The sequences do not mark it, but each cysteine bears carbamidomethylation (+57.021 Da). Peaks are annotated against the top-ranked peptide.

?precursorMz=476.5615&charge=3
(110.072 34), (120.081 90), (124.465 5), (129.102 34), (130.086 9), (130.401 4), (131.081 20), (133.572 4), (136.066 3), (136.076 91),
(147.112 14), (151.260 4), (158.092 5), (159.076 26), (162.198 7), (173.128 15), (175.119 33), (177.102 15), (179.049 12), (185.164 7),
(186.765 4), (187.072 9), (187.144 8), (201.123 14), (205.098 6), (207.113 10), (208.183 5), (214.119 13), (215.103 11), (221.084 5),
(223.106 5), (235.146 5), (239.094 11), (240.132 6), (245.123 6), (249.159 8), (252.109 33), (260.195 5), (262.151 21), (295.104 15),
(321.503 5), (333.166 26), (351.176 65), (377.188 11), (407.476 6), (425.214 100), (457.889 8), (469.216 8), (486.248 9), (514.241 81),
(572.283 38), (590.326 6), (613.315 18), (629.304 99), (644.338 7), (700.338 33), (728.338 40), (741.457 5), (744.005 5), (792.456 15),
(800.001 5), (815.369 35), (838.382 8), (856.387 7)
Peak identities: 110.07 (immonium H) | 120.08 (immonium F) | 136.08 (immonium Y) | 158.09 (y1-NH3) | 159.08 (int(N[Deamidated]A-CO)) | 175.12 (y1) | 177.10 (int(GF-CO)) | 187.07 (int(N[Deamidated]A)) | 205.10 (int(GF)) | 214.12 (int(NV)) | 215.10 (int(VN[Deamidated])) | 245.12 (y2-NH3) | 252.11 (b2) | 262.15 (y2) | 333.17 (b3-H2O) | 351.18 (b3) | 425.21 (y3) | 486.25 (a4) | 514.24 (b4) | 572.28 (y4) | 613.32 (b5) | 629.30 (y5) | 700.34 (y6) | 728.34 (b6) | 815.37 (y7) | 838.38 (b8-H2O) | 856.39 (b8)
Hits:
1. HNVYVN[Deamidated]AGFYSR (0.99)
Modifications: deamidation on N6; Theoretical neutral mass: 1426.6630 Da; Share of listed intensity explained: 75%; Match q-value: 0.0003; From protein: TonB-dependent Receptor Plug Domain (SAMN05444388_10978, A0A1M5S0F2); Protein's organism: Flavobacterium johnsoniae; Order taken from the database: H1-N2

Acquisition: The biological source of the sample is Flavobacterium johnsoniae. Sample details: strain: CJ1827 (streptomycin-resistant derivative of ATCC 17061); material: cell lysate; medium: Casitone Yeast Extract (CYE); extract: anti-GFP co-immunoprecipitation after DSSO cross-linking. Proteins were cut into peptides with trypsin. Instrument = Q Exactive Plus. Note that fragments of known charge are reported as if singly charged.